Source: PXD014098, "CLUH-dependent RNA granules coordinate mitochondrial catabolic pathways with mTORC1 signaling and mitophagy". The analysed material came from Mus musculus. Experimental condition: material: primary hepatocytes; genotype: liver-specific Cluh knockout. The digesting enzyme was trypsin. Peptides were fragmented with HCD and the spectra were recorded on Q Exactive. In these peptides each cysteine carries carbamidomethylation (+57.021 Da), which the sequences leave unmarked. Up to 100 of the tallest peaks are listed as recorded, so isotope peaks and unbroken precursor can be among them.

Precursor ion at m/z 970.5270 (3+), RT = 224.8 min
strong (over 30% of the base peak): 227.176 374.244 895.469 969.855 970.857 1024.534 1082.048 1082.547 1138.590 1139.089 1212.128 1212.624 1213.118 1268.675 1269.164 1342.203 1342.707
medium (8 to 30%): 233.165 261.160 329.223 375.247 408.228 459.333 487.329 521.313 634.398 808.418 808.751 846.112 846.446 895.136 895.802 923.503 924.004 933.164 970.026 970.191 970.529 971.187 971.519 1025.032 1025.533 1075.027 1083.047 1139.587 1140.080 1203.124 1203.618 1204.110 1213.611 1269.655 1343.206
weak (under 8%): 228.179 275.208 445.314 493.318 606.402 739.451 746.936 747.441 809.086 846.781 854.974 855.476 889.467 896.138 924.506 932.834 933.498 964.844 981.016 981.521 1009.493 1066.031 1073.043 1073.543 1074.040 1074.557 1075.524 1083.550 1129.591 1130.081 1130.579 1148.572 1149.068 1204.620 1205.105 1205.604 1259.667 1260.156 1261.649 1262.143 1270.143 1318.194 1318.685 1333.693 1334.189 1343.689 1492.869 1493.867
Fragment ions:
| m/z | ion |
|---|---|
| 227.18 | b2 |
| 228.18 | b2 isotope |
| 233.17 | internal LF-CO |
| 261.16 | internal LF |
| 275.21 | y2 |
| 374.24 | b3 |
| 375.25 | b3 isotope |
| 408.23 | internal FIF |
| 445.31 | y4 |
| 459.33 | a4 |
| 487.33 | b4 |
| 521.31 | internal LFIF |
| 606.40 | a5 |
| 634.40 | b5 |
| 739.45 | y6 |
| 746.94 | y12(2+) |
| 747.44 | y12(2+) isotope |
| 846.11 | y21(3+) |
| 846.45 | y21(3+) isotope |
| 846.78 | y21(3+) 2nd isotope |
| 854.97 | y14(2+) |
| 855.48 | y14(2+) isotope |
| 895.14 | y22(3+) |
| 895.47 | y22(3+) isotope |
| 895.80 | y22(3+) 2nd isotope |
| 896.14 | y22(3+) 3rd isotope |
| 923.50 | y15(2+) |
| 924.00 | y15(2+) isotope |
| 924.51 | y15(2+) 2nd isotope |
| 932.83 | y23(3+) |
| 933.16 | y23(3+) isotope |
| 933.50 | y23(3+) 2nd isotope |
| 970.53 | parent(3+) |
| 970.86 | parent(3+) isotope |
| 971.19 | parent(3+) 2nd isotope |
| 971.52 | parent(3+) 3rd isotope |
| 981.02 | y16(2+) |
| 981.52 | y16(2+) isotope |
| 1024.53 | y17(2+) |
| 1025.03 | y17(2+) isotope |
| 1025.53 | y17(2+) 2nd isotope |
| 1073.04 | y18-H2O(2+) |
| 1073.54 | y18-NH3(2+) |
| 1074.04 | y18-NH3(2+) isotope |
| 1082.05 | y18(2+) |
| 1082.55 | y18(2+) isotope |
| 1083.05 | y18(2+) 2nd isotope |
| 1083.55 | y18(2+) 3rd isotope |
| 1129.59 | y19-H2O(2+) |
| 1138.59 | y19(2+) |
| 1139.09 | y19(2+) isotope |
| 1139.59 | y19(2+) 2nd isotope |
| 1140.08 | y19(2+) 3rd isotope |
| 1203.12 | y20-H2O(2+) |
| 1203.62 | y20-H2O(2+) isotope |
| 1204.11 | y20-H2O(2+) 2nd isotope |
| 1204.62 | y20-H2O(2+) 3rd isotope |
| 1212.13 | y20(2+) |
| 1212.62 | y20(2+) isotope |
| 1213.12 | y20(2+) 2nd isotope |
| 1213.61 | y20(2+) 3rd isotope |
| 1259.67 | y21-H2O(2+) |
| 1261.65 | b21(2+) |
| 1262.14 | b21(2+) isotope |
| 1268.68 | y21(2+) |
| 1318.19 | b22(2+) |
| 1318.69 | b22(2+) isotope |
| 1333.69 | y22-NH3(2+) |
| 1334.19 | y22-NH3(2+) isotope |
| 1342.20 | y22(2+) |
| 1342.71 | y22(2+) isotope |
| 1343.21 | y22(2+) 2nd isotope |
| 1492.87 | y12 |
| 1493.87 | y12 isotope |
Putative IDs:
* ILFIFIDSDHTDNQRILEFFGLKK 99%
Calculated monoisotopic mass: 2908.5487 Da
Mass error: +3.6 ppm
Matched intensity: 84%
Bonds covered: 15 of 23
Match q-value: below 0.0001
Organism: Mus musculus
Precursor neutral mass: 2908.559 Da
Order taken from the database: T11-D12, N13-E18